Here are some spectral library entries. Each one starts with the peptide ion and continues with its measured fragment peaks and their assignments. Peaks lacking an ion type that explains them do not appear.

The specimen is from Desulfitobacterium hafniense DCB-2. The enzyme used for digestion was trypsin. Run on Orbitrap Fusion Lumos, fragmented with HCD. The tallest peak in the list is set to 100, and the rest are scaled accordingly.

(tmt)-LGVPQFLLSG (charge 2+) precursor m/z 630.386
peak_mz:120.081 | i:46 | ion:F immonium
peak_mz:163.072 | i:6 | ion:y2
peak_mz:173.129 | i:2 | ion:internal LS-CO
peak_mz:198.124 | i:2 | ion:internal PQ-CO
peak_mz:201.124 | i:4 | ion:internal LS
peak_mz:226.119 | i:20 | ion:internal PQ
peak_mz:230.171 | i:7 | ion:whole tag
peak_mz:233.165 | i:3 | ion:internal FL-CO
peak_mz:261.161 | i:2 | ion:internal FL
peak_mz:315.260 | i:3 | ion:a1
peak_mz:343.256 | i:6 | ion:b1
peak_mz:373.188 | i:4 | ion:internal PQF
peak_mz:400.278 | i:20 | ion:b2
peak_mz:471.352 | i:17 | ion:a3
peak_mz:499.346 | i:100 | ion:b3
peak_mz:596.399 | i:3 | ion:b4
peak_mz:696.464 | i:9 | ion:a5
peak_mz:724.459 | i:84 | ion:b5
peak_mz:843.533 | i:13 | ion:a6
peak_mz:871.528 | i:36 | ion:b6
peak_mz:956.620 | i:3 | ion:a7
peak_mz:984.612 | i:6 | ion:b7
Probability: 0.99

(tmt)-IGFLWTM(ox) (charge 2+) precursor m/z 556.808
peak_mz:159.092 | i:41 | ion:W immonium
peak_mz:166.054 | i:54 | ion:y1
peak_mz:203.103 | i:21 | ion:y2-CH4SO
peak_mz:230.171 | i:40 | ion:whole tag
peak_mz:267.102 | i:40 | ion:y2
peak_mz:315.261 | i:13 | ion:a1
peak_mz:343.256 | i:25 | ion:b1
peak_mz:400.278 | i:35 | ion:b2
peak_mz:519.352 | i:41 | ion:a3
peak_mz:547.347 | i:100 | ion:b3
peak_mz:632.436 | i:26 | ion:a4
peak_mz:660.431 | i:70 | ion:b4
Probability: 0.99

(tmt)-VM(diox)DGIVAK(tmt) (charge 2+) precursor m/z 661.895
peak_mz:230.171 | i:100 | ion:whole tag
peak_mz:279.066 | i:3 | ion:internal M(diox)D
peak_mz:301.245 | i:16 | ion:a1
peak_mz:329.240 | i:20 | ion:b1
peak_mz:336.088 | i:12 | ion:internal M(diox)DG
peak_mz:376.278 | i:32 | ion:y1
peak_mz:447.315 | i:31 | ion:y2
peak_mz:449.172 | i:5 | ion:internal M(diox)DGI
peak_mz:492.272 | i:11 | ion:b2
peak_mz:546.384 | i:25 | ion:y3
peak_mz:607.299 | i:54 | ion:b3
peak_mz:652.891 | i:5 | ion:prec-H2O++
peak_mz:659.469 | i:3 | ion:y4
peak_mz:664.320 | i:27 | ion:b4
peak_mz:716.490 | i:34 | ion:y5
peak_mz:749.410 | i:35 | ion:a5
peak_mz:777.405 | i:39 | ion:b5
peak_mz:831.517 | i:5 | ion:y6
peak_mz:848.479 | i:5 | ion:a6
peak_mz:876.474 | i:33 | ion:b6
peak_mz:919.521 | i:2 | ion:a7
peak_mz:947.511 | i:18 | ion:b7
peak_mz:994.548 | i:15 | ion:y7
Probability: 0.90

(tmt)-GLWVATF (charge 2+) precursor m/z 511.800
peak_mz:120.081 | i:26 | ion:F immonium
peak_mz:145.097 | i:4 | ion:internal AT-CO
peak_mz:159.092 | i:8 | ion:W immonium
peak_mz:166.087 | i:35 | ion:y1
peak_mz:171.113 | i:2 | ion:internal VA
peak_mz:173.092 | i:4 | ion:internal AT
peak_mz:230.171 | i:9 | ion:whole tag
peak_mz:249.124 | i:7 | ion:y2-H2O
peak_mz:259.198 | i:2 | ion:a1
peak_mz:267.135 | i:14 | ion:y2
peak_mz:287.192 | i:17 | ion:b1
peak_mz:320.161 | i:9 | ion:y3-H2O
peak_mz:372.282 | i:25 | ion:a2
peak_mz:400.277 | i:62 | ion:b2
peak_mz:558.362 | i:27 | ion:a3
peak_mz:586.357 | i:100 | ion:b3
peak_mz:657.431 | i:13 | ion:a4
peak_mz:685.426 | i:46 | ion:b4
peak_mz:728.468 | i:2 | ion:a5
peak_mz:756.463 | i:19 | ion:b5
Probability: 0.99

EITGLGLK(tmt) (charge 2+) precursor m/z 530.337
peak_mz:102.055 | i:4 | ion:a1
peak_mz:143.118 | i:8 | ion:internal GL-CO
peak_mz:159.077 | i:8 | ion:internal TG
peak_mz:171.114 | i:4 | ion:internal GL
peak_mz:215.140 | i:57 | ion:a2
peak_mz:225.124 | i:8 | ion:b2-H2O
peak_mz:230.171 | i:33 | ion:whole tag
peak_mz:243.135 | i:9 | ion:b2
peak_mz:254.151 | i:3 | ion:internal ITG-H2O
peak_mz:272.161 | i:6 | ion:internal ITG
peak_mz:326.172 | i:11 | ion:b3-H2O
peak_mz:376.277 | i:57 | ion:y1
peak_mz:383.194 | i:9 | ion:b4-H2O
peak_mz:401.204 | i:5 | ion:b4
peak_mz:489.361 | i:22 | ion:y2
peak_mz:546.383 | i:100 | ion:y3
peak_mz:659.467 | i:12 | ion:y4
peak_mz:716.489 | i:26 | ion:y5
peak_mz:799.527 | i:3 | ion:y6-H2O
peak_mz:817.536 | i:23 | ion:y6
Probability: 0.99

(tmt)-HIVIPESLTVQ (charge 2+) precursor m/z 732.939
peak_mz:110.072 | i:26 | ion:H immonium
peak_mz:147.077 | i:28 | ion:y1
peak_mz:230.171 | i:78 | ion:whole tag
peak_mz:367.232 | i:28 | ion:b1
peak_mz:480.317 | i:41 | ion:b2
peak_mz:579.384 | i:78 | ion:b3
peak_mz:692.468 | i:100 | ion:b4
Probability: 0.98